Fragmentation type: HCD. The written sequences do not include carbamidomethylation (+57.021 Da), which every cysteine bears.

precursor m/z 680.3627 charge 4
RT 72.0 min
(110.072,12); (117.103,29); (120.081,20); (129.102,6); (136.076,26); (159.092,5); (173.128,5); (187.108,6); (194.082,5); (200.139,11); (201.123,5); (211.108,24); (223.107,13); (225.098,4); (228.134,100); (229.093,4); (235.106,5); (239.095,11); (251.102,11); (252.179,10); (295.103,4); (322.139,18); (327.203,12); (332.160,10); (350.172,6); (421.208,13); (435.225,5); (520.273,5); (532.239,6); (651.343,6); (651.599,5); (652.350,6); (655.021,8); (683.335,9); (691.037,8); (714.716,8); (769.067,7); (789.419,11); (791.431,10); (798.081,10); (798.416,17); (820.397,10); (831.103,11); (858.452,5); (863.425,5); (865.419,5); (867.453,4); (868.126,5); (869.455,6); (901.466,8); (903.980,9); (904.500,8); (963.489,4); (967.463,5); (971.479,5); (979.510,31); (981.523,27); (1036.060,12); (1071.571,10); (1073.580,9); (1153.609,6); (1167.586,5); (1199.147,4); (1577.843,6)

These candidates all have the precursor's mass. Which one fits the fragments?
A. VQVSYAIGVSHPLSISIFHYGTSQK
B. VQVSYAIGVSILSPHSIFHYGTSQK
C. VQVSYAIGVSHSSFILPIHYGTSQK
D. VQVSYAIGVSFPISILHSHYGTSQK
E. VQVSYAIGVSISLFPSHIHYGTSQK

A
Matched b and y ions per candidate: 18 for A, 16 for B, 16 for C, 14 for D and 14 for E.

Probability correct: 99%
Peak identities:
b2: 228.134
y18++: 979.510
immonium Y: 136.076
b2-NH3: 211.108
immonium F: 120.081
int SYA: 322.139
y22+++ 13C: 798.416
int VSYA: 421.208
int SY-CO: 223.107
b3: 327.203
y19++: 1036.060
immonium H: 110.072
y23+++: 831.103
a2: 200.139
int SY: 251.102
y14++: 789.419
y7: 820.397
y22+++: 798.081
int VSY-H2O: 332.160
y20++: 1071.571
y6: 683.335
y20+++: 714.716
y16++: 901.466
y19+++: 691.037
y21+++: 769.067
int VSY: 350.172
int VS: 187.108
y1-H2O: 129.102
y14: 1577.843
int SYAI: 435.225
int LS: 201.123
int YA: 235.106
y5: 520.273
y10: 1167.586
y8: 967.463
int LS-CO: 173.128
int SH: 225.098